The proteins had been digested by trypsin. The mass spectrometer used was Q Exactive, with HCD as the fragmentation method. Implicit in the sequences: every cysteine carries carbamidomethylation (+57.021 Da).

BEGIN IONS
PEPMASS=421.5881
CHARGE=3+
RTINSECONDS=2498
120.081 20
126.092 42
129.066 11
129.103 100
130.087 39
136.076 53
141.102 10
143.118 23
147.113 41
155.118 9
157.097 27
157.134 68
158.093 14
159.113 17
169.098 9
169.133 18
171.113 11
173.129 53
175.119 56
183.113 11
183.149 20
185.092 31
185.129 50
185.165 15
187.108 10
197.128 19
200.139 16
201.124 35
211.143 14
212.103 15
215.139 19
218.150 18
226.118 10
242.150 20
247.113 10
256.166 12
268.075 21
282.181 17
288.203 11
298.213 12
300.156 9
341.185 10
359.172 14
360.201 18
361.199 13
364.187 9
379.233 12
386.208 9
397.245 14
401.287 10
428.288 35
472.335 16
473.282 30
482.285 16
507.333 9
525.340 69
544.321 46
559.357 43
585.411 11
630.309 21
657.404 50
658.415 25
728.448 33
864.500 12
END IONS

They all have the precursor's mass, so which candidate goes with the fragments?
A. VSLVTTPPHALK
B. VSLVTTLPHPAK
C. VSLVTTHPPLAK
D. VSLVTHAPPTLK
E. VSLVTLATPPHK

Answer: C

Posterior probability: 99%
What each peak is:
y1-H2O	129.103
y1-NH3	130.087
y1	147.113
a2	159.113
b2-H2O	169.098
b2	187.108
y2-H2O	200.139
y2-NH3	201.124
y2	218.150
b3-H2O	282.181
internal PPLA	379.233
y4	428.288
y9-H2O(2+)	473.282
y9(2+)	482.285
y5	525.340
y8	864.500